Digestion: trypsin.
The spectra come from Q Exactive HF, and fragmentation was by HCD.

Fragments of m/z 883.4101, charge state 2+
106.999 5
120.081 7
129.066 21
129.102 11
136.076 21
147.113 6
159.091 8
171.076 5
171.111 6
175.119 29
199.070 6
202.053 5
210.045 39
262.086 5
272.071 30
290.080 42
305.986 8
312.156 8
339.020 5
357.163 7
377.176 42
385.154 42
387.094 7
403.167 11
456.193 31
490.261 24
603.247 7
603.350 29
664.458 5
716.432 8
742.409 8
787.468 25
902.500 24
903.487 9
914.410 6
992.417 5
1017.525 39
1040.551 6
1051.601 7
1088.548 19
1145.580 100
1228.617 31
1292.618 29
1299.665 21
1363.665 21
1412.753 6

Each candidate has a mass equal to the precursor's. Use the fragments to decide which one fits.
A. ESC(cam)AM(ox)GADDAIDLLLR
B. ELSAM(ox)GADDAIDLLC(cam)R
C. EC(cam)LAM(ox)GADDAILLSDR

C
b and y ions that find a matching peak: 1 for A, 1 for B and 14 for C.

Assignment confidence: almost certain, 99%
What each peak is: {"129.066": "internal GA", "175.119": "y1", "262.086": "a2", "272.071": "b2-H2O", "290.080": "b2", "377.176": "y3", "385.154": "b3-H2O", "403.167": "b3", "456.193": "b4-H2O", "490.261": "y4", "603.350": "y5", "716.432": "y6", "787.468": "y7", "902.500": "y8", "1017.525": "y9", "1088.548": "y10", "1145.580": "y11", "1228.617": "y12-CH4SO", "1292.618": "y12", "1299.665": "y13-CH4SO", "1363.665": "y13"}